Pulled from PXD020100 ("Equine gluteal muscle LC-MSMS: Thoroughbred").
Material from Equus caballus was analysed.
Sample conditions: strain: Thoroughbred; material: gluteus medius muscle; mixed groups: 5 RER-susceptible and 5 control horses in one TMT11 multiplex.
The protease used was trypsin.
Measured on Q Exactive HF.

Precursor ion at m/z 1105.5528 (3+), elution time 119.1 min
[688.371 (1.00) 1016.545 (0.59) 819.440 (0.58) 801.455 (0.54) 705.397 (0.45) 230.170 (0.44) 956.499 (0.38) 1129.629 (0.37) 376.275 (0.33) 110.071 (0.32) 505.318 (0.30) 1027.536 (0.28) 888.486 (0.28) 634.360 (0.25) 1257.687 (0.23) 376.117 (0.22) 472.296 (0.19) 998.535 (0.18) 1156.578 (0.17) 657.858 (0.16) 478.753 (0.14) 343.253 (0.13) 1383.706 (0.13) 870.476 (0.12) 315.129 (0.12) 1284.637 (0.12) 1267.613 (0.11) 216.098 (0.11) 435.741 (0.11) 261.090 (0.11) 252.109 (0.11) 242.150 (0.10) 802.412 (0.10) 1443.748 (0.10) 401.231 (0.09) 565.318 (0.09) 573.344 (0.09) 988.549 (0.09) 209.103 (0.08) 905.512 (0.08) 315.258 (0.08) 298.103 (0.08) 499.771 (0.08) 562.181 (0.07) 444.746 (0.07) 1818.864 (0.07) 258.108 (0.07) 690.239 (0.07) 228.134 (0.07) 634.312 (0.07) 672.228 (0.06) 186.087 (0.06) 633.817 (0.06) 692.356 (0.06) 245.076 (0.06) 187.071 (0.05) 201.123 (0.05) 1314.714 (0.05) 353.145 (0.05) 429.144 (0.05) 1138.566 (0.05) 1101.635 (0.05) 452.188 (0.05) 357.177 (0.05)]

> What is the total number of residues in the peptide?
It contains 25 residues.

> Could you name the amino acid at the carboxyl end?
K, lysine.

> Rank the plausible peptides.
(+229.16)-LETDISQLQGEMEDIVQEAHNAEEK(+229.16)
Match probability: 99%

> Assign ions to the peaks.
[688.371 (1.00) [b4] 1016.545 (0.59) [b7] 819.440 (0.58) [y5] 801.455 (0.54) [b5] 705.397 (0.45) [y4] 230.170 (0.44) [tag ion] 956.499 (0.38) [y6] 1129.629 (0.37) [b8] 376.275 (0.33) [y1] 110.071 (0.32) [H immonium] 505.318 (0.30) [y2] 1027.536 (0.28) [y7] 888.486 (0.28) [b6] 634.360 (0.25) [y3] 1257.687 (0.23) [b9] 376.117 (0.22) [int(MED)] 472.296 (0.19) [b2] 998.535 (0.18) [b7-H2O] 1156.578 (0.17) [y8] 657.858 (0.16) [none] 478.753 (0.14) [y6++] 343.253 (0.13) [b1] 1383.706 (0.13) [y10] 870.476 (0.12) [b6-H2O] 315.129 (0.12) [int(QGE)] 1284.637 (0.12) [y9] 1267.613 (0.11) [y9-NH3] 216.098 (0.11) [int(SQ)] 435.741 (0.11) [none] 261.090 (0.11) [int(EM)] 252.109 (0.11) [int(HN)] 242.150 (0.10) [int(QL)] 802.412 (0.10) [y5-NH3] 1443.748 (0.10) [b11] 401.231 (0.09) [none] 565.318 (0.09) [none] 573.344 (0.09) [b3] 988.549 (0.09) [a7] 209.103 (0.08) [int(AH)] 905.512 (0.08) [none] 315.258 (0.08) [a1] 298.103 (0.08) [none] 499.771 (0.08) [none] 562.181 (0.07) [none] 444.746 (0.07) [none] 1818.864 (0.07) [b14] 258.108 (0.07) [int(QE)] 690.239 (0.07) [none] 228.134 (0.07) [int(VQ)] 634.312 (0.07) [y9-NH3++] 672.228 (0.06) [none] 186.087 (0.06) [int(QG)] 633.817 (0.06) [y9-H2O++] 692.356 (0.06) [y10++] 245.076 (0.06) [int(ED)] 187.071 (0.05) [int(GE)] 201.123 (0.05) [int(IS)] 1314.714 (0.05) [b10] 353.145 (0.05) [none] 429.144 (0.05) [none] 1138.566 (0.05) [y8-H2O] 1101.635 (0.05) [a8] 452.188 (0.05) [int(EAHN)] 357.177 (0.05) [int(VQE)]]

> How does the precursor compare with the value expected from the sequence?
The deviation from the calculated m/z of 1105.5536 is -0.7 ppm.

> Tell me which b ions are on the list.
b1, b2, b3, b4, b5, b6, b7, b8, b9, b10, b11 and b14.